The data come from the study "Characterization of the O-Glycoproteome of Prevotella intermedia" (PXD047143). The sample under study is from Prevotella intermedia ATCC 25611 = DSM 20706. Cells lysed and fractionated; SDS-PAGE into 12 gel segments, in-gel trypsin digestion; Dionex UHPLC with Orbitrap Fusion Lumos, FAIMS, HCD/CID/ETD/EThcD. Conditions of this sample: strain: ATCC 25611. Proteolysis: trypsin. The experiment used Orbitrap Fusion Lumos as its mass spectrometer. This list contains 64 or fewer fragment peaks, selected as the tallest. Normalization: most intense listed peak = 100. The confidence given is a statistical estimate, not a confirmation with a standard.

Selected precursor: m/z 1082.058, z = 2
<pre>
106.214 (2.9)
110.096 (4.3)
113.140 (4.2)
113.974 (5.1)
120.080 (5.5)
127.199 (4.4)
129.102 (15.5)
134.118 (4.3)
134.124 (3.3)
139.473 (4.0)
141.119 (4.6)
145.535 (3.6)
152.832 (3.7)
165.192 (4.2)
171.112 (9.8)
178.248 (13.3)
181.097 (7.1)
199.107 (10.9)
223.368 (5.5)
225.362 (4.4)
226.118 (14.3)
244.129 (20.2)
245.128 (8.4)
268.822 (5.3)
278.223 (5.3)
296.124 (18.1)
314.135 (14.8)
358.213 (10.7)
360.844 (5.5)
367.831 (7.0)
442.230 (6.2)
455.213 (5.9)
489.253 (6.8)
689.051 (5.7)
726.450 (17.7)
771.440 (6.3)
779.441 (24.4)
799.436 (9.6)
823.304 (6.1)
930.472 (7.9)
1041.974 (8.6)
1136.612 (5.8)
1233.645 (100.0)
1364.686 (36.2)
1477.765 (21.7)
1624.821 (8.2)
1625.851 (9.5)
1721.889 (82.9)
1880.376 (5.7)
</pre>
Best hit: [Delta:H(2)C(2)]-ATDKPFLMPIEDVFSITGR (confidence 85%); or none of these (confidence 15%)
Mods: an acetaldehyde adduct on the N-terminus
Calculated monoisotopic mass: 2162.1082 Da
Intensity explained: 68%
Bonds covered: 7 of 18
Observed mass: 2162.101 Da
Order not shown by the fragments: A1-T2, P5-F6, P9-D12, V13-R19
Annotation: 120.080 imm F | 171.112 a2 | 181.097 b2-H2O | 199.107 b2 | 244.129 internal-DK | 245.128 internal-PF | 296.124 b3-H2O | 314.135 b3 | 358.213 internal-PFL | 442.230 b4 | 455.213 internal-PIED | 489.253 internal-PFLM | 771.440 a7 | 779.441 y7 | 799.436 b7 | 930.472 b8 | 1233.645 y11 | 1364.686 y12 | 1477.765 y13 | 1721.889 y15